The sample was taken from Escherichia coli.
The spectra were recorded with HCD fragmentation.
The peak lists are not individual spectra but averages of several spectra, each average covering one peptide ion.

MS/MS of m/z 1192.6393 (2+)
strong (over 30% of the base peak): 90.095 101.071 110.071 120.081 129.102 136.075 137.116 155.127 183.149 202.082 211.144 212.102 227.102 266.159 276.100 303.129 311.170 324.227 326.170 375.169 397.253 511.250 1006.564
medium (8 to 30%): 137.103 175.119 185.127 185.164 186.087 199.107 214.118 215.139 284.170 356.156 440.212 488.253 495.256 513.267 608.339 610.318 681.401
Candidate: SNTPILVDGK(+8)DVMPEVNAVLEK(+8)
ID confidence: probable, 90%
Also possible: none found
PTMs: a heavy SILAC label on K10 and a heavy SILAC label on K22; Formula: C91[13C]12H174N22[15N]4O35S; Bonds covered: 8 of 21; Source protein: Glucose-6-phosphate isomerase (pgi, P0A6T1); Position in protein: 105-126; Stretches of unproven order: S1-N2, P4-I5, L6-M13, P14-V16, N17-V19
Fragment assignments: 137.116 = y1-H2O | 202.082 = b2 | 324.227 = PIL internal | 155.127 = y1 | 397.253 = y3 | 326.170 = PEV internal | 303.129 = b3 | 1006.564 = y9 | 511.250 = PEVNA internal | 266.159 = y2-H2O | 495.256 = b5-H2O | 440.212 = PEVN internal | 608.339 = b6-H2O | 681.401 = y6 | 610.318 = PEVNAV internal | 513.267 = b5 | 284.170 = y2